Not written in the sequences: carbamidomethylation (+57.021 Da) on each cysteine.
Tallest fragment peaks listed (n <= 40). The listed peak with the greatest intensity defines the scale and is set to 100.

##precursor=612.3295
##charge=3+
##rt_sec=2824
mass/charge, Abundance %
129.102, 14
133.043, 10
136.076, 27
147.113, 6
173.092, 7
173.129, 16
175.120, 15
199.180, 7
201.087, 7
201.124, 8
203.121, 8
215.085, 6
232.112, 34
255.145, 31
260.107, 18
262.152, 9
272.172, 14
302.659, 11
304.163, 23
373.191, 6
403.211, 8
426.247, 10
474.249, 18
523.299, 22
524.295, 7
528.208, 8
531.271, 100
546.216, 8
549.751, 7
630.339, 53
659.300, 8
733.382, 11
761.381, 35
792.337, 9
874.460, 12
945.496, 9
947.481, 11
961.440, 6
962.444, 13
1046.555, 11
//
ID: CVLLFGVVDVSVKDER (confidence 0.90)
Elemental formula: C81H135N21O25S; Theoretical neutral mass: 1833.9659 Da; Error: +0.4 ppm; Matched intensity: 24%; Cleavages seen: 7 of 15; Protein: Delta-aminolevulinic acid dehydratase (EmuJ_000471300, A0A068XYG4); Protein positions: 106-121; Protein's organism: Echinococcus multilocularis
Explained peaks: 133.043 a(1), 175.120 y(1), 232.112 a(2), 260.107 b(2), 304.163 y(2), 373.191 b(3), 474.249 y(8)^2, 733.382 y(6), 947.481 y(8), 1046.555 y(9)
Likely also present: EAFTDIDVALMVGAMPR (3+), giving 201.087 b(2), 272.172 y(2), 403.211 y(3), 531.271 y(5), 630.339 y(6), 761.381 y(7), 962.444 b(9)

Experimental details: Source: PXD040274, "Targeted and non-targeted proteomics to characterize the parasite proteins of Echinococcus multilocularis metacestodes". Species sampled: Echinococcus multilocularis. Protease for the digest: trypsin. Fragmentation by HCD.